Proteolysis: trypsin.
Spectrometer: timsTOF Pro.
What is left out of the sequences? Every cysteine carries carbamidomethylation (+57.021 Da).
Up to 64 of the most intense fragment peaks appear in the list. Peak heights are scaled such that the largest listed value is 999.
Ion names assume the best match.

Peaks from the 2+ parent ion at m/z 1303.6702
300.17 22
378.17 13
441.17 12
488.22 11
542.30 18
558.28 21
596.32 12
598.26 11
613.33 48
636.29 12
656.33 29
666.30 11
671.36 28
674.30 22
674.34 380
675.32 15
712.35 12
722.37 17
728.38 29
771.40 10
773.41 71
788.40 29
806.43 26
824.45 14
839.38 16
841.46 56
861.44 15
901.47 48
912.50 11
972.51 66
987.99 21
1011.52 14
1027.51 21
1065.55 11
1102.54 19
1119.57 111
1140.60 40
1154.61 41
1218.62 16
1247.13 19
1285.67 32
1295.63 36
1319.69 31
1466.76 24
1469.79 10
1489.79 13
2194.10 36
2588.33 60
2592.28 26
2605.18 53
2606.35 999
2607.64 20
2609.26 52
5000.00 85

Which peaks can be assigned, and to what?
300.17,b2
596.32,b5-H2O
656.33,y6-H2O
671.36,b6
674.34,y6
728.38,b7
773.41,y7
841.46,b8
901.47,y8
912.50,b9
972.51,y9
1102.54,y10-NH3
1119.57,y10
1140.60,b11
1218.62,y11
1247.13,y23 2+
1319.69,y12
1466.76,y13
1469.79,b14-H2O
2194.10,y21
2606.35,precursor

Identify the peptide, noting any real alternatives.
  IWISNGGIAEVFTVFAQVPTVDDK [fairly confident]